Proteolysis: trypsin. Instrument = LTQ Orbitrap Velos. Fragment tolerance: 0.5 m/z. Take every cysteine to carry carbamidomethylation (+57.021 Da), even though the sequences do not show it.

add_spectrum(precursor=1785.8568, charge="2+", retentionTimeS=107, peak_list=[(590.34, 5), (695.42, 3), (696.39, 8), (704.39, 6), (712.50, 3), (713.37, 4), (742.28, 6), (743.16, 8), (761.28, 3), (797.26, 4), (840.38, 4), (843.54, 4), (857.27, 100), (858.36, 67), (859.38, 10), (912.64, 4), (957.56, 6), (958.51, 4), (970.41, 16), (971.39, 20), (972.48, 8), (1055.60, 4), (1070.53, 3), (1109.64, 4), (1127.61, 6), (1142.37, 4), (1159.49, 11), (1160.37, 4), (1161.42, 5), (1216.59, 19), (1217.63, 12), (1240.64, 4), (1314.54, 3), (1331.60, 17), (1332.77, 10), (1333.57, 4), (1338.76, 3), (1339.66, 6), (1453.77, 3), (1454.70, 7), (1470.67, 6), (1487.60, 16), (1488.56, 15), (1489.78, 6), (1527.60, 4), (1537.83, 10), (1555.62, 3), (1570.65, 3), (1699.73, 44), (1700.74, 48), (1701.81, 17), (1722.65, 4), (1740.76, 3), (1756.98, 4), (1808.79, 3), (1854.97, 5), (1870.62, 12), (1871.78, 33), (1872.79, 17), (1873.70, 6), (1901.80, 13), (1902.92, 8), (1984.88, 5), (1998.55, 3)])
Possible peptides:
1. EANN[+0.9840]LGIPVFAIVDTNSDPDGVDFVIPGNDDAIR (unlikely)
2. EAN[+0.9840]NLGIPVFAIVDTNSDPDGVDFVIPGNDDAIR (unlikely)
Precursor neutral mass: 3569.699 Da
Fragment matches, assuming the first:
- b7-NH3, 696.39
- b7, 713.37
- y7-H2O, 742.28
- y7-NH3, 743.16
- y8-NH3, 840.38
- y8, 857.27
- y8 isotope, 858.36
- y9, 970.41
- b11, 1127.61
- y11, 1216.59
- y11 isotope, 1217.63
- b12, 1240.64
- y12-NH3, 1314.54
- y12, 1331.60
- y12 isotope, 1332.77
- b13, 1339.66
- b14, 1454.70
- y14-NH3, 1470.67
- y14, 1487.60
- y14 isotope, 1488.56
- b15-H2O, 1537.83
- b15, 1555.62
- y16, 1699.73
- y16 isotope, 1700.74
- b18, 1871.78
- b18 isotope, 1872.79
- y18, 1901.80
- y18 isotope, 1902.92